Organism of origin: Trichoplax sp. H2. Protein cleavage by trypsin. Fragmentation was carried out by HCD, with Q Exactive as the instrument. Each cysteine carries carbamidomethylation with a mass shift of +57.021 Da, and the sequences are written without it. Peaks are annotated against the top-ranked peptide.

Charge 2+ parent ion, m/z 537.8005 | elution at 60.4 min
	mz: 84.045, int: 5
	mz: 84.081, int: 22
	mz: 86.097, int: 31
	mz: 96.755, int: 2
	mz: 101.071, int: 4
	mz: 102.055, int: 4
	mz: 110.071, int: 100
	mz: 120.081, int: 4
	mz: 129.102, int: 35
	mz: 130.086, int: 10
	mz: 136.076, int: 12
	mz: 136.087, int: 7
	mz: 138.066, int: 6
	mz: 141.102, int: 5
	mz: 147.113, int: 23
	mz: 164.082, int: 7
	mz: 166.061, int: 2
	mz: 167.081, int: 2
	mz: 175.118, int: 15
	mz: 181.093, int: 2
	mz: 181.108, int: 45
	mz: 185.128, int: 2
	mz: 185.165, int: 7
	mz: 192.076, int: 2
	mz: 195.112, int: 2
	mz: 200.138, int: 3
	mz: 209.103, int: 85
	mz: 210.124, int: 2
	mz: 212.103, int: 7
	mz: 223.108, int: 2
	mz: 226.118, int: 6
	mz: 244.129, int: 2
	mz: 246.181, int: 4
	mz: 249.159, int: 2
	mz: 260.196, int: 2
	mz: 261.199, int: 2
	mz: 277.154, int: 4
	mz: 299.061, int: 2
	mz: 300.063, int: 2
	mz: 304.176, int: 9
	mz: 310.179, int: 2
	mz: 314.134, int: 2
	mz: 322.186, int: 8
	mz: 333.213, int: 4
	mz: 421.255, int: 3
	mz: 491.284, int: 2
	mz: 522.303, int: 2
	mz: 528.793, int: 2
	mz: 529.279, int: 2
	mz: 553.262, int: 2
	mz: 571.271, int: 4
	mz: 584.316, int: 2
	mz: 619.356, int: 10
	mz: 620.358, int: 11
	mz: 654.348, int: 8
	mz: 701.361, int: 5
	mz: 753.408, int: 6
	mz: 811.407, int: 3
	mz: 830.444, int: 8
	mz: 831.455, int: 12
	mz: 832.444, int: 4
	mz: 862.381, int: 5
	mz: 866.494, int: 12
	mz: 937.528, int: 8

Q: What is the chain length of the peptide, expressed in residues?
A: 10 residues.

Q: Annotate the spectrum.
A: y(1) +K = 147.113, y(2) +V = 246.181, y(3) +S = 333.213, y(5) +GT = 491.284, y(6) +Y = 654.348, y(7) +V = 753.408, y(8) +L = 866.494, y(9) +A = 937.528, b(2) +HA = 209.103, b(3) +L = 322.186, b(4) +V = 421.255, b(5) +Y = 584.316, y(1)-H2O = 129.102, y(1)-NH3 = 130.086, b(3)-H2O = 304.176, b(8)-H2O = 811.407, a(2) = 181.108, precursor-H2O++ = 528.793, precursor-NH3++ = 529.279, internal AL = 185.128, immonium K-NH3 = 84.081, immonium L/I = 86.097, immonium H = 110.071, immonium Y = 136.076

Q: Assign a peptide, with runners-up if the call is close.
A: HALVYGTSVK, probability 99%

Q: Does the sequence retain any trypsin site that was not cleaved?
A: There are none.

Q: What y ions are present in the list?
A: y1, y2, y3, y5, y6, y7, y8 and y9.